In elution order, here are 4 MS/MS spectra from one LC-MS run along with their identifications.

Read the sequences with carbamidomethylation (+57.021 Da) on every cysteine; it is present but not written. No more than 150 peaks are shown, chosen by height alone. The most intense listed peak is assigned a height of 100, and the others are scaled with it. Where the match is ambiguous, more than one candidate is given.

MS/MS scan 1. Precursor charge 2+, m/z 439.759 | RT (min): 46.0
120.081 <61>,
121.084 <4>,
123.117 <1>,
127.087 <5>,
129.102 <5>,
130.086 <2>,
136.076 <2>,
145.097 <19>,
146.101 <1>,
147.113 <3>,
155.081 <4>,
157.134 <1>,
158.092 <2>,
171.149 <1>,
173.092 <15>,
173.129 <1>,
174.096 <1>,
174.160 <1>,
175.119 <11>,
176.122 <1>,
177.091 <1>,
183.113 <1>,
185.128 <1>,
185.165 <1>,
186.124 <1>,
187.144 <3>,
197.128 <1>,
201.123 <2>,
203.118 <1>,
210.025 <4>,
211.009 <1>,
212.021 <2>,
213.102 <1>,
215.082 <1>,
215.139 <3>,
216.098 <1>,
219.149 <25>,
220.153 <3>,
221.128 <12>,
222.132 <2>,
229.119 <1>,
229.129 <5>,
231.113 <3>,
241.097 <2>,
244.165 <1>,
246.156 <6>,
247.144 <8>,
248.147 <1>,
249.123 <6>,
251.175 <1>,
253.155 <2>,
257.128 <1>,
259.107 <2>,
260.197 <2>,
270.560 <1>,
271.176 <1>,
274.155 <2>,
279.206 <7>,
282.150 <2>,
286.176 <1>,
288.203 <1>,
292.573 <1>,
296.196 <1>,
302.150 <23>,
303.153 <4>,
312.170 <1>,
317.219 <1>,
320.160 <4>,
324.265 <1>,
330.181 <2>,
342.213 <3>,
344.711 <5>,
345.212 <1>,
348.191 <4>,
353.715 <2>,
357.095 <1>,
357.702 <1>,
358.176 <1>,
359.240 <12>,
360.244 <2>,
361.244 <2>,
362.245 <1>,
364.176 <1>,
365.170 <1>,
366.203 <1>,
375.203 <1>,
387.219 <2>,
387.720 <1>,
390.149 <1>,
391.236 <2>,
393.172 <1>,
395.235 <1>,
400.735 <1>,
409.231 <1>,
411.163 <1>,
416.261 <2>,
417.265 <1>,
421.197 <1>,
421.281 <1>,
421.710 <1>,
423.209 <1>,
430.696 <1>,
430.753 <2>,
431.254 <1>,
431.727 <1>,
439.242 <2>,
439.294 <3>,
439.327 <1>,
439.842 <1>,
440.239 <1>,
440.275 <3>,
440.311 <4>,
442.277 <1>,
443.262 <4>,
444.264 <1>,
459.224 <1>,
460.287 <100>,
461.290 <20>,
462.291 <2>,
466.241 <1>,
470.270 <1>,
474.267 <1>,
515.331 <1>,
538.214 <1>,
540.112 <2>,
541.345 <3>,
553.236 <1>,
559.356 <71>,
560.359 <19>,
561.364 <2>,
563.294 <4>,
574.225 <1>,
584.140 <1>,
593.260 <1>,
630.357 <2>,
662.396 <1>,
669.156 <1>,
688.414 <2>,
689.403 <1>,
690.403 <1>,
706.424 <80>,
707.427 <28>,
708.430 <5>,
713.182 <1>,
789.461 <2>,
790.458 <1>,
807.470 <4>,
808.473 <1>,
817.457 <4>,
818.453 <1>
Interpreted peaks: 175.119 [y1] | 246.156 [y2] | 359.240 [y3] | 460.287 [y4] | 559.356 [y5] | 706.424 [y6] | 353.715 [y6++] | 807.470 [y7] | 173.092 [b2] | 320.160 [b3] | 158.092 [y1-NH3] | 229.129 [y2-NH3] | 342.213 [y3-NH3] | 442.277 [y4-H2O] | 443.262 [y4-NH3] | 541.345 [y5-H2O] | 271.176 [y5-H2O++] | 688.414 [y6-H2O] | 689.403 [y6-NH3] | 344.711 [y6-H2O++] | 789.461 [y7-H2O] | 395.235 [y7-H2O++] | 155.081 [b2-H2O] | 302.150 [b3-H2O] | 145.097 [a2] | 430.753 [precursor-H2O++] | 157.134 [internal LA-CO] | 173.129 [internal VT-CO] | 183.113 [internal VT-H2O] | 185.128 [internal LA] | 187.144 [internal TL-CO] | 197.128 [internal TL-H2O] | 201.123 [internal VT] | 215.139 [internal TL] | 219.149 [internal FV-CO] | 221.128 [internal TF-CO] | 231.113 [internal TF-H2O] | 247.144 [internal FV] | 249.123 [internal TF] | 286.176 [internal TLA] | 330.181 [internal TFV-H2O] | 348.191 [internal TFV] | 120.081 [F immonium] | 121.084 [F immonium 13C] | 146.101 [a2 13C] | 174.096 [b2 13C] | 176.122 [y1 13C] | 220.153 [internal FV-CO 13C] | 222.132 [internal TF-CO 13C] | 248.147 [internal FV 13C] | 303.153 [b3-H2O 13C] | 345.212 [y6-H2O++ 13C] | 360.244 [y3 13C] | 431.254 [precursor-H2O++ 13C] | 444.264 [y4-NH3 13C] | 461.290 [y4 13C] | 462.291 [y4 13C2] | 560.359 [y5 13C] | 561.364 [y5 13C2] | 690.403 [y6-NH3 13C] | 707.427 [y6 13C] | 708.430 [y6 13C2] | 790.458 [y7-H2O 13C] | 808.473 [y7 13C]
Ranking:
* ATFVTLAR: very high, 99%
Monoisotopic mass: 877.5022 Da
Order taken from the database: none

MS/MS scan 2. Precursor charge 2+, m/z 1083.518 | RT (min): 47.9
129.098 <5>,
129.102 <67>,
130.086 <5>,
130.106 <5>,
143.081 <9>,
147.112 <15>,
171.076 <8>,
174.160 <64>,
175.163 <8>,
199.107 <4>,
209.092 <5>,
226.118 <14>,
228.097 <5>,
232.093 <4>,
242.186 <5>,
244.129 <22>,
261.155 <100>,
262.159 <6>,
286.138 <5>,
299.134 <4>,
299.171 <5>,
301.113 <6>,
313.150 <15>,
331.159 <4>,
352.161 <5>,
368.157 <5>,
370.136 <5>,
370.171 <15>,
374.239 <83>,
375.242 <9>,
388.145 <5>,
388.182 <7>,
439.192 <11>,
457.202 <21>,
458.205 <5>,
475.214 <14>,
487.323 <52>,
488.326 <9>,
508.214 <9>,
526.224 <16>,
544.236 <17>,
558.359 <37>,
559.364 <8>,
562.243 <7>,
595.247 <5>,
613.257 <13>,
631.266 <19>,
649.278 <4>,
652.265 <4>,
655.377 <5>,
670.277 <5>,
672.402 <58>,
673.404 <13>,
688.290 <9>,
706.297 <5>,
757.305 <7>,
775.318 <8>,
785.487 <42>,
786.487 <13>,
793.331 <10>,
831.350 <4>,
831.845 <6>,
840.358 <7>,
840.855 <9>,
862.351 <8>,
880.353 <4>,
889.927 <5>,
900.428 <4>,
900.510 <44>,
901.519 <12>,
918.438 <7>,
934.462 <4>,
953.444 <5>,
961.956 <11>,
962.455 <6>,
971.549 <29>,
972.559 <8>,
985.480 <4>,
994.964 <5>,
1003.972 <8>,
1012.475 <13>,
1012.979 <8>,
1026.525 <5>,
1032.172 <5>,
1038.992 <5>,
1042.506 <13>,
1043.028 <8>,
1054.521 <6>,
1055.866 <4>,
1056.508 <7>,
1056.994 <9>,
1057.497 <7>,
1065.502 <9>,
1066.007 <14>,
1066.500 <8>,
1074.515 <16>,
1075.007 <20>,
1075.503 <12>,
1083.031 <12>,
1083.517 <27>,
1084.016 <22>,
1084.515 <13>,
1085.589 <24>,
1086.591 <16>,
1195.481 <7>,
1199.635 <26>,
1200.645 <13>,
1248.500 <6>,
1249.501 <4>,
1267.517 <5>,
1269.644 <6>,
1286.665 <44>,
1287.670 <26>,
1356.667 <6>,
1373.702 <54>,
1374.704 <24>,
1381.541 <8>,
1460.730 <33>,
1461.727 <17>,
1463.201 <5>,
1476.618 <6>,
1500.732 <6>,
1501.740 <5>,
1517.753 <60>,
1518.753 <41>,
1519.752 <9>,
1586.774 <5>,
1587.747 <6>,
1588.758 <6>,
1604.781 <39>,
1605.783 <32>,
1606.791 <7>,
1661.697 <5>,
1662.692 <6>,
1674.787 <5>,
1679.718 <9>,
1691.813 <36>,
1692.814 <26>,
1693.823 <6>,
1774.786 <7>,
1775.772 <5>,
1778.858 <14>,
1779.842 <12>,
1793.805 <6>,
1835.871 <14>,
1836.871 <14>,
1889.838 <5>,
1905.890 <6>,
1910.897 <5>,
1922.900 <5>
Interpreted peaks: 147.112 [y1] | 261.155 [y2] | 374.239 [y3] | 487.323 [y4] | 558.359 [y5] | 672.402 [y6] | 785.487 [y7] | 900.510 [y8] | 971.549 [y9] | 1085.589 [y10] | 1199.635 [y11] | 1286.665 [y12] | 1373.702 [y13] | 1460.730 [y14] | 1517.753 [y15] | 1604.781 [y16] | 1691.813 [y17] | 1778.858 [y18] | 889.927 [y18++] | 1835.871 [y19] | 918.438 [y19++] | 1922.900 [y20] | 961.956 [y20++] | 1012.475 [y21++] | 143.081 [b2] | 244.129 [b3] | 331.159 [b4] | 388.182 [b5] | 475.214 [b6] | 562.243 [b7] | 649.278 [b8] | 706.297 [b9] | 793.331 [b10] | 1195.481 [b14] | 1381.541 [b16] | 1679.718 [b19] | 1905.890 [b21] | 129.102 [y1-H2O] | 130.086 [y1-NH3] | 655.377 [y6-NH3] | 1269.644 [y12-NH3] | 1356.667 [y13-NH3] | 1500.732 [y15-NH3] | 1586.774 [y16-H2O] | 1587.747 [y16-NH3] | 1674.787 [y17-NH3] | 953.444 [y20-NH3++] | 1003.972 [y21-NH3++] | 1038.992 [y22-H2O++] | 226.118 [b3-H2O] | 313.150 [b4-H2O] | 370.171 [b5-H2O] | 457.202 [b6-H2O] | 544.236 [b7-H2O] | 631.266 [b8-H2O] | 688.290 [b9-H2O] | 775.318 [b10-H2O] | 862.351 [b11-H2O] | 1248.500 [b15-H2O] | 1476.618 [b17-H2O] | 1661.697 [b19-H2O] | 1662.692 [b19-NH3] | 1774.786 [b20-H2O] | 1074.515 [precursor-H2O++] | 1083.517 [precursor++] | 232.093 [internal SGS] | 299.171 [internal LNA] | 301.113 [internal NAD] | 130.106 [y1-H2O 13C] | 262.159 [y2 13C] | 375.242 [y3 13C] | 458.205 [b6-H2O 13C] | 488.326 [y4 13C] | 559.364 [y5 13C] | 673.404 [y6 13C] | 786.487 [y7 13C] | 901.519 [y8 13C] | 962.455 [y20++ 13C] | 972.559 [y9 13C] | 1012.979 [y21++ 13C] | 1084.016 [precursor++ 13C] | 1084.515 [precursor++ 13C2] | 1086.591 [y10 13C] | 1200.645 [y11 13C] | 1249.501 [b15-H2O 13C] | 1287.670 [y12 13C] | 1374.704 [y13 13C] | 1461.727 [y14 13C] | 1501.740 [y15-NH3 13C] | 1518.753 [y15 13C] | 1519.752 [y15 13C2] | 1588.758 [y16-NH3 13C] | 1605.783 [y16 13C] | 1606.791 [y16 13C2] | 1692.814 [y17 13C] | 1693.823 [y17 13C2] | 1836.871 [y19 13C]
Ranking:
* AATSGSSSGSSSNNADLNALINK: very high, 99%
Monoisotopic mass: 2165.0196 Da
Protein: Op4p (OP4, A0A1D8PFJ9)
Residues: 340-362
Order taken from the database: none

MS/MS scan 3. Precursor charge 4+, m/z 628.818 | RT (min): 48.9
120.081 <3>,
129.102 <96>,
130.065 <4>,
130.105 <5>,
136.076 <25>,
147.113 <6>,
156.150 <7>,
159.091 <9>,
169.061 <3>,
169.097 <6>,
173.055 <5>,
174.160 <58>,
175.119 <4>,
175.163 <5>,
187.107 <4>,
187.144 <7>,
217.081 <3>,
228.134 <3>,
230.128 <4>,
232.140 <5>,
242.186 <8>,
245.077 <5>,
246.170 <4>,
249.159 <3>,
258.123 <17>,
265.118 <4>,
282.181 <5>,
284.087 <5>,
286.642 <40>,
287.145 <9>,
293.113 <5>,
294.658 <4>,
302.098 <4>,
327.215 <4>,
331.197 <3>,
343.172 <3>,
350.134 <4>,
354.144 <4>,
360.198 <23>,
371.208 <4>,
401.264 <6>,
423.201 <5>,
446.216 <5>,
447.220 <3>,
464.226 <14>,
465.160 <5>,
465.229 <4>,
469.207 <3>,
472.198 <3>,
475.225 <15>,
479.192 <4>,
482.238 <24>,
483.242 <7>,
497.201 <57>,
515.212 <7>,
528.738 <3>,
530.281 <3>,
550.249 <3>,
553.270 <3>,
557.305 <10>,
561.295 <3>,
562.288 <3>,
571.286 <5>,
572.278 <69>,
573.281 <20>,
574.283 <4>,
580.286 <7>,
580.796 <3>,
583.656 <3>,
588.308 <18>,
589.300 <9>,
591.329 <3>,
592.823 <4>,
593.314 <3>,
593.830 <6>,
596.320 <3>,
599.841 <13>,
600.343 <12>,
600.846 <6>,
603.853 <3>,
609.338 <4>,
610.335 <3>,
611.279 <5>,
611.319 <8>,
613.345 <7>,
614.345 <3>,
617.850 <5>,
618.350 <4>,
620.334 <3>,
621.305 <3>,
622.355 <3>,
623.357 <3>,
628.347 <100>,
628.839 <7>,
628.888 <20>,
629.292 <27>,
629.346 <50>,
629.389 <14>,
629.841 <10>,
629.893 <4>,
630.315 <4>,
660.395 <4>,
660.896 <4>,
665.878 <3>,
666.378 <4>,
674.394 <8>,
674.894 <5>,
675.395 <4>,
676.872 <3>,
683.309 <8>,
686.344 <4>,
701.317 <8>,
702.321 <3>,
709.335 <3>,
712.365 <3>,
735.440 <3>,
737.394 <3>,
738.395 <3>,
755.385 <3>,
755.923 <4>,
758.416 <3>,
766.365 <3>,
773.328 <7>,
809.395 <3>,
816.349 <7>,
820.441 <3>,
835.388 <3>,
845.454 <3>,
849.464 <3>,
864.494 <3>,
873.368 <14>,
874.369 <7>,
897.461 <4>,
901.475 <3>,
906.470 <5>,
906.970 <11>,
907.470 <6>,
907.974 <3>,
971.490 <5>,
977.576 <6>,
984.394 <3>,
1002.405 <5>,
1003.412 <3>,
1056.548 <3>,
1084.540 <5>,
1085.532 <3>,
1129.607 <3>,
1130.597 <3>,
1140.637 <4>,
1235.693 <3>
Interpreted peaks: 175.119 [y1] | 232.140 [y2] | 360.198 [y3] | 475.225 [y4] | 572.278 [y5] | 286.642 [y5++] | 701.317 [y6] | 816.349 [y7] | 873.368 [y8] | 1002.405 [y9] | 258.123 [b2] | 371.208 [b3] | 613.345 [b5] | 617.850 [b11++] | 674.394 [b12++] | 755.923 [b13++] | 820.441 [b14++] | 906.470 [b16++] | 343.172 [y3-NH3] | 683.309 [y6-H2O] | 984.394 [y9-H2O] | 596.320 [b5-NH3] | 609.338 [b11-NH3++] | 665.878 [b12-NH3++] | 897.461 [b16-H2O++] | 230.128 [a2] | 282.181 [internal PAI] | 284.087 [internal EGD-H2O] | 302.098 [internal EGD] | 350.134 [internal YEG] | 465.160 [internal YEGD] | 622.355 [internal PDKPAI] | 136.076 [Y immonium] | 159.091 [W immonium] | 287.145 [y5++ 13C] | 573.281 [y5 13C] | 574.283 [y5 13C2] | 614.345 [b5 13C] | 618.350 [b11++ 13C] | 666.378 [b12-NH3++ 13C] | 674.894 [b12++ 13C] | 675.395 [b12++ 13C2] | 702.321 [y6 13C] | 874.369 [y8 13C] | 1003.412 [y9 13C]
Ranking:
* WAIKNPDKPAIIYEGDEPDQGR: very high, 99%
Monoisotopic mass: 2511.2394 Da
Order taken from the database: W1-A2, K4-N5, P6-I11

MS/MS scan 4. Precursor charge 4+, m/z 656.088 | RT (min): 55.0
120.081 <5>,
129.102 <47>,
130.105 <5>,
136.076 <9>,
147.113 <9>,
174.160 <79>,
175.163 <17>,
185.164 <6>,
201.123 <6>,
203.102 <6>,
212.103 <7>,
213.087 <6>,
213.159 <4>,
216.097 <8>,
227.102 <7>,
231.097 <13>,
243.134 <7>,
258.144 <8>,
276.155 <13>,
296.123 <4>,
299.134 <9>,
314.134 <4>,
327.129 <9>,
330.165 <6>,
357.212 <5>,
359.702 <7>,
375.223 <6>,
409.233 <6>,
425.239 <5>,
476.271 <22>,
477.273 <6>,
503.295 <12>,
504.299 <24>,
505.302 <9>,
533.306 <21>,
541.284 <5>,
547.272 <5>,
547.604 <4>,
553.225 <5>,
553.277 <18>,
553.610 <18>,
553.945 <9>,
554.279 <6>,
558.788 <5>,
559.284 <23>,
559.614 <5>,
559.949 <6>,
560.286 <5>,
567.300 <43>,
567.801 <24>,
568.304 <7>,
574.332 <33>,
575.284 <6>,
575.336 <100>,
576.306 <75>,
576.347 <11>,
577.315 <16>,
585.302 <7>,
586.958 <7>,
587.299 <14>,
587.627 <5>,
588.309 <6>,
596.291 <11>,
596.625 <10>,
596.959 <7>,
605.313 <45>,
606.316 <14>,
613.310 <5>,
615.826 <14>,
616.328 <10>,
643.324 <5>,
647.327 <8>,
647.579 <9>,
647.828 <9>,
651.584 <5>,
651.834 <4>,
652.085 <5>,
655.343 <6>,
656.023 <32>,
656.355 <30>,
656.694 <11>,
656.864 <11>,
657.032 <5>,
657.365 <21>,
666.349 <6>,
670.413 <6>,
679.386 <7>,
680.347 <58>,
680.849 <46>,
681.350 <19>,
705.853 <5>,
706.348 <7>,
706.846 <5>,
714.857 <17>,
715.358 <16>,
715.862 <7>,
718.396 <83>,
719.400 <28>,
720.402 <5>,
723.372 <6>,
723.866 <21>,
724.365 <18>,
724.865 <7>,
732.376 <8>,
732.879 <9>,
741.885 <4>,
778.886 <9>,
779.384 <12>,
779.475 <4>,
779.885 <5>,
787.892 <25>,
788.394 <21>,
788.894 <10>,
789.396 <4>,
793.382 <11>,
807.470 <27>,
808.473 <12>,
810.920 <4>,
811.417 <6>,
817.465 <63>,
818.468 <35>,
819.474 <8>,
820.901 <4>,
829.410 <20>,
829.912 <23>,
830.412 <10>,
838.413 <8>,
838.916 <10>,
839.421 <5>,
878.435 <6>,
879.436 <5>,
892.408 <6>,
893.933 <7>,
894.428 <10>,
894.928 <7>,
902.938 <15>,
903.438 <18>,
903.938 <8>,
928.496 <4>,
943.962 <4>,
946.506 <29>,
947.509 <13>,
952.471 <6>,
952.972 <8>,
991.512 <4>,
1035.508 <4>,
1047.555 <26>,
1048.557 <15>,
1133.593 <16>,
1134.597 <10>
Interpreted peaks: 147.113 [y1] | 276.155 [y2] | 375.223 [y3] | 476.271 [y4] | 605.313 [y5] | 718.396 [y6] | 359.702 [y6++] | 817.465 [y7] | 409.233 [y7++] | 946.506 [y8] | 1047.555 [y9] | 357.212 [b3] | 670.413 [b6] | 807.470 [b7] | 1133.593 [b10] | 567.300 [b10++] | 615.826 [b11++] | 680.347 [b12++] | 723.866 [b13++] | 787.892 [b14++] | 838.413 [b15++] | 559.284 [b15+++] | 902.938 [b16++] | 952.471 [b17++] | 129.102 [y1-H2O] | 258.144 [y2-H2O] | 587.299 [y5-H2O] | 928.496 [y8-H2O] | 793.382 [y14-H2O++] | 558.788 [b10-NH3++] | 714.857 [b13-H2O++] | 778.886 [b14-H2O++] | 779.384 [b14-NH3++] | 829.410 [b15-H2O++] | 893.933 [b16-H2O++] | 894.428 [b16-NH3++] | 943.962 [b17-NH3++] | 779.475 [a7] | 651.584 [precursor-H2O++++] | 651.834 [precursor-NH3++++] | 185.164 [internal VI-CO] | 201.123 [internal LS] | 203.102 [internal TE-CO] | 212.103 [internal PN] | 213.087 [internal DP] | 213.159 [internal VI] | 216.097 [internal SQ] | 227.102 [internal PE] | 231.097 [internal TE] | 243.134 [internal IE] | 296.123 [internal PES-H2O] | 314.134 [internal PES] | 327.129 [internal PND] | 330.165 [internal TEV] | 553.225 [internal PNDPE] | 130.105 [y1-H2O 13C] | 477.273 [y4 13C] | 559.614 [b15+++ 13C] | 559.949 [b15+++ 13C2] | 560.286 [b15+++ 13C3] | 567.801 [b10++ 13C] | 568.304 [b10++ 13C2] | 606.316 [y5 13C] | 616.328 [b11++ 13C] | 652.085 [precursor-NH3++++ 13C] | 680.849 [b12++ 13C] | 681.350 [b12++ 13C2] | 715.358 [b13-H2O++ 13C] | 715.862 [b13-H2O++ 13C2] | 719.400 [y6 13C] | 720.402 [y6 13C2] | 724.365 [b13++ 13C] | 724.865 [b13++ 13C2] | 779.885 [b14-NH3++ 13C] | 788.394 [b14++ 13C] | 788.894 [b14++ 13C2] | 789.396 [b14++ 13C3] | 808.473 [b7 13C] | 818.468 [y7 13C] | 819.474 [y7 13C2] | 829.912 [b15-H2O++ 13C] | 830.412 [b15-H2O++ 13C2] | 838.916 [b15++ 13C] | 839.421 [b15++ 13C2] | 894.928 [b16-NH3++ 13C] | 903.438 [b16++ 13C] | 903.938 [b16++ 13C2] | 947.509 [y8 13C] | 952.972 [b17++ 13C] | 1048.557 [y9 13C] | 1134.597 [b10 13C]
Ranking:
* KIDLSLHPNDPESQTEVIETVEK: very high, 99%
Monoisotopic mass: 2620.3232 Da
Protein: Pyruvate decarboxylase (PDC11, P83779)
Residues: 186-208
Order taken from the database: K1-D3, L4-L6, P8-D10

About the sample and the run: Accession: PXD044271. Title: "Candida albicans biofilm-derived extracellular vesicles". Species: Candida albicans. Proteomic identification of proteins carried by extracellular vesicles isolated from 48-h biofilms of Candida albicans, used to study the vesicles' roles in caspofungin tolerance, biofilm detachment and proteolytic activity. The deposited run covers vesicles from strain SC5314. Digestion: trypsin. The mass spectrometer was Q Exactive HF.